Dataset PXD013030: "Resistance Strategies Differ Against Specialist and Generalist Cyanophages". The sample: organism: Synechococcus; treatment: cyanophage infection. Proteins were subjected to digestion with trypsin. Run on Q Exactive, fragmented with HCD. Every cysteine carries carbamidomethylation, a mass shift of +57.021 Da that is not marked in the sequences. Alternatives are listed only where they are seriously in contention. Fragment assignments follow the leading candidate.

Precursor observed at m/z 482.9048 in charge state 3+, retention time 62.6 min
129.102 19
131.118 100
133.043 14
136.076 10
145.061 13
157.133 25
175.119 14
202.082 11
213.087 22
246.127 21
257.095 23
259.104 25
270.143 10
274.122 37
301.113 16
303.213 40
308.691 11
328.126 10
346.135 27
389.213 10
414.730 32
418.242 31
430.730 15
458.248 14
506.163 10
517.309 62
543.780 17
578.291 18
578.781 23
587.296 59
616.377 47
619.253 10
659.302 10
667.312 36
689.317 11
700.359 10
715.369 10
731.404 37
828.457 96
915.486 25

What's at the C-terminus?
Lysine (K).

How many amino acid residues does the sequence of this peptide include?
It has 13 residues.

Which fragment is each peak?
y2 (303.213), y3 (418.242), y4 (517.309), y5 (616.377), y5^2 (308.691), y6 (731.404), y7 (828.457), y7^2 (414.730), y8 (915.486), y8^2 (458.248), y10^2 (543.780), y11^2 (587.296), y12^2 (667.312), b2 (274.122), b6 (619.253), y1-H2O (129.102), y11-H2O^2 (578.291), y11-NH3^2 (578.781), a2 (246.127), SG internal (145.061), NS internal (202.082), PD internal (213.087), SGN internal (259.104), SGNS internal (346.135), C(cam) immonium (133.043)

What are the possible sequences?
* LCSGNSPDVVDRK - very strong

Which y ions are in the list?
y2, y3, y4, y5, y6, y7, y8, y10, y11 and y12.